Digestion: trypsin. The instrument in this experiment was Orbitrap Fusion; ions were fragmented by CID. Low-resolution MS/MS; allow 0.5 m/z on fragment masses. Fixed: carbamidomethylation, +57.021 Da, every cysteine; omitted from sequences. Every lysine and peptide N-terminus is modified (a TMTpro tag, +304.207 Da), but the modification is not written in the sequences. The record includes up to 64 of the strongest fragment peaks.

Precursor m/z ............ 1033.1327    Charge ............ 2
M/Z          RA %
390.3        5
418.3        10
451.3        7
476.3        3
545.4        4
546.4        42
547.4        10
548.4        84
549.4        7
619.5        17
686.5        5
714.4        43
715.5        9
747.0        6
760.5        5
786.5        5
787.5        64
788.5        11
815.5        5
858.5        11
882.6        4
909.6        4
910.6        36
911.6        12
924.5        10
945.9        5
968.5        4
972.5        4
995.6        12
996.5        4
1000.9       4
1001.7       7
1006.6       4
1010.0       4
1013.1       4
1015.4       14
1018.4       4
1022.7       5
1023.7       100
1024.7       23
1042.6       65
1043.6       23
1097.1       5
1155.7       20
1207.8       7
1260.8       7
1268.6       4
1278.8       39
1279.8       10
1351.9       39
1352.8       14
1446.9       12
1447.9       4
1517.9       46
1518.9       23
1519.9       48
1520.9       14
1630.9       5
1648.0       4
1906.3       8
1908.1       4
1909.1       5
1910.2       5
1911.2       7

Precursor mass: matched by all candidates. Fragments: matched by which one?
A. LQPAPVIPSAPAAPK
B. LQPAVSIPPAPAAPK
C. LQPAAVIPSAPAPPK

Option A.

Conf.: 99%
Annotation: b7 1023.7, y2 548.4, y8 1042.6, y5 787.5, y13 1519.9, b13 1517.9, b4 714.4, b2 546.4, b10 1278.8, y11 1351.9, b6 910.6, b13 isotope 1518.9, b7 isotope 1024.7, y8 isotope 1043.6, y9 1155.7, y3 619.5, y13 isotope 1520.9, y11 isotope 1352.8, b6 isotope 911.6, b12 1446.9, a7 995.6, y6 858.5, y5 isotope 788.5, b1 418.3, b10 isotope 1279.8, b2 isotope 547.4, b4 isotope 715.5, y2 isotope 549.4, y1 451.3, b9 1207.8, b10-H2O 1260.8, y13^2 760.5, y14-NH3 1630.9, a4 686.5, y14-H2O^2 815.5, a1 390.3, a6 882.6, b12 isotope 1447.9, y14 1648.0, b7-NH3 1006.6